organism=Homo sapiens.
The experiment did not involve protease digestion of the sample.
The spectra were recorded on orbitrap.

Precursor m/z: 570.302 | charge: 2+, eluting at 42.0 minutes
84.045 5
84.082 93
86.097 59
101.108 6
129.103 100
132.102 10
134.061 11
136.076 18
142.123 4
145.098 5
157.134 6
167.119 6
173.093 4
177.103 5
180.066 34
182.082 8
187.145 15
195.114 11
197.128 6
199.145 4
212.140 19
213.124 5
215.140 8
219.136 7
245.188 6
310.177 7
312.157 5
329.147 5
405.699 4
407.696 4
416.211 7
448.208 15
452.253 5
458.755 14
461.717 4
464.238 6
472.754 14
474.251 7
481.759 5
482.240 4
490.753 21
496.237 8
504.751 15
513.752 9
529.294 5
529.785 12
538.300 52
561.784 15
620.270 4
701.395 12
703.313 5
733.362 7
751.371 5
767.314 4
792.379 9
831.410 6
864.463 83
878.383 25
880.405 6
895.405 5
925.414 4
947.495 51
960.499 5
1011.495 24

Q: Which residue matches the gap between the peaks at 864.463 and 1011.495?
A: The observed gap, 147.032, agrees with the residue mass of methionine (M) with oxidation, 147.035.

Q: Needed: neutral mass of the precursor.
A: Applying (m/z − 1.00728) × 2 yields 1138.589 Da.

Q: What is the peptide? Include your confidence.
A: KM[Oxidation]YGRNELI
Confidence: 0.99

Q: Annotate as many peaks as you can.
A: Imm-E-H2O = 84.045, Imm-K-NH3 = 84.082, Imm-L/I = 86.097, a1 = 101.108, y1 = 132.102, Imm-Y = 136.076, b2-CH4SO = 212.140, y2 = 245.188, b7^2 = 448.208, b8-NH3^2 = 496.237, b8^2 = 504.751, p-CH4SO^2 = 538.300, p-NH3^2 = 561.784, y6 = 701.395, b7-CH4SO = 831.410, y7 = 864.463, b7-NH3 = 878.383, b7 = 895.405, y8-CH4SO = 947.495, y8 = 1011.495

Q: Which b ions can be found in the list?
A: b7 and b8.

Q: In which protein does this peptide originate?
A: Transcriptional enhancer factor TEF-3 (TEAD4, Q15561), residues 73 to 81 (not unique: other genes encoding it, 3).